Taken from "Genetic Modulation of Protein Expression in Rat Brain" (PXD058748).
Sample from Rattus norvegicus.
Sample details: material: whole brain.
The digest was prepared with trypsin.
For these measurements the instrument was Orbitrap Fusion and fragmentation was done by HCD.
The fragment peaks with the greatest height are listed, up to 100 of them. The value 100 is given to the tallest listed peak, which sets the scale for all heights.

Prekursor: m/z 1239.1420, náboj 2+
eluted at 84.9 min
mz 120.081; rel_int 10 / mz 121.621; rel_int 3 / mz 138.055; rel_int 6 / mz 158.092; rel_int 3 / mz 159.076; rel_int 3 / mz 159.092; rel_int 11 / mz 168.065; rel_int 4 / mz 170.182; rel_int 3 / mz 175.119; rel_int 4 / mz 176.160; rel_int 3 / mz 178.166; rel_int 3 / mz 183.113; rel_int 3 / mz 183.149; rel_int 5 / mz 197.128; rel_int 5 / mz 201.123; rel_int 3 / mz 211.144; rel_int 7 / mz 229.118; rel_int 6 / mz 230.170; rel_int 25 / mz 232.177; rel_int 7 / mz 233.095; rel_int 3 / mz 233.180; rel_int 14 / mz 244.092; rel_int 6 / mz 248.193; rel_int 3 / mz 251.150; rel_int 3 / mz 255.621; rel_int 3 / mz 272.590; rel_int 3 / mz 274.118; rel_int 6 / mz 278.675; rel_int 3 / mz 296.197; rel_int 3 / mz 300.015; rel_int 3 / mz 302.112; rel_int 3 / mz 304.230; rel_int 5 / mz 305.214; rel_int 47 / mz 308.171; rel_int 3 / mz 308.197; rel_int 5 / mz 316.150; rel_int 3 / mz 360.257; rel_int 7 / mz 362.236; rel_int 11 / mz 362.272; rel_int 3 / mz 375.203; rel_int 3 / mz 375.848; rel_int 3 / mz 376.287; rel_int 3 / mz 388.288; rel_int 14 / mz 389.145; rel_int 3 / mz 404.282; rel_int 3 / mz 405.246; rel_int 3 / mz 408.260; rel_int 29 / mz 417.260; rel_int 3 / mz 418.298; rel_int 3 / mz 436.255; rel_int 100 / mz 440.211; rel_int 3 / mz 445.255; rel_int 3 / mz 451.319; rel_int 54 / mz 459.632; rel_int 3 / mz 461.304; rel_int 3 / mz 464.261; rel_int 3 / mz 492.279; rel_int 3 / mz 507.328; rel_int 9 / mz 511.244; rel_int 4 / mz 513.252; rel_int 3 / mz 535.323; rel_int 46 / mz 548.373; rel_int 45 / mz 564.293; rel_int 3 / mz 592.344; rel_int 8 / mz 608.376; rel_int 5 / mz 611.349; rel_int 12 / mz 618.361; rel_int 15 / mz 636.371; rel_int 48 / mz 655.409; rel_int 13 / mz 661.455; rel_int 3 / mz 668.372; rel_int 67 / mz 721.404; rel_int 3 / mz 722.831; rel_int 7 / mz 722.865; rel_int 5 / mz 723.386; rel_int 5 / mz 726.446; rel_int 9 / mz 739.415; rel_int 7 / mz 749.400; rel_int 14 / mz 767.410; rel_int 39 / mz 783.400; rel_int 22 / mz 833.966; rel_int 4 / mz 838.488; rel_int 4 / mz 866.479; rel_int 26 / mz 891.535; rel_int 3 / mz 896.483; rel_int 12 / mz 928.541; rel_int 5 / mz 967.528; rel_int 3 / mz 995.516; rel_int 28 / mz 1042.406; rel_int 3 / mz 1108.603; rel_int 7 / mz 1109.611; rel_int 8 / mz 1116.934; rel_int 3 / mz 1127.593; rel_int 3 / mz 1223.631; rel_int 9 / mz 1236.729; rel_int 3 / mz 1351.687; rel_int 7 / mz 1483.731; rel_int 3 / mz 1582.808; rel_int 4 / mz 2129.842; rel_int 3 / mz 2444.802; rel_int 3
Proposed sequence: (tmtpro)-MVTMVEIDQMVIDGC(cam)K(tmtpro) [0.99]
Calculated monoisotopic mass: 2476.2695 Da | Backbone bonds with an ion: 14 of 15
Interpreted peaks:
b1	436.255
y3	668.372
y1	451.319
b3	636.371
intact tag	305.214
b2	535.323
b4	767.410
a1	408.260
b6	995.516
b5	866.479
y4	783.400
b3-H2O	618.361
b4-H2O	749.400
y2	611.349
y5	896.483
b8	1223.631
a2	507.328
b7 M+1	1109.611
b9	1351.687
b7	1108.603
a4	739.415
internal VE	229.118
internal DQ	244.092
a3	608.376
a5	838.488
a6	967.528
internal TM	233.095
internal VT-H2O	183.113
internal VT	201.123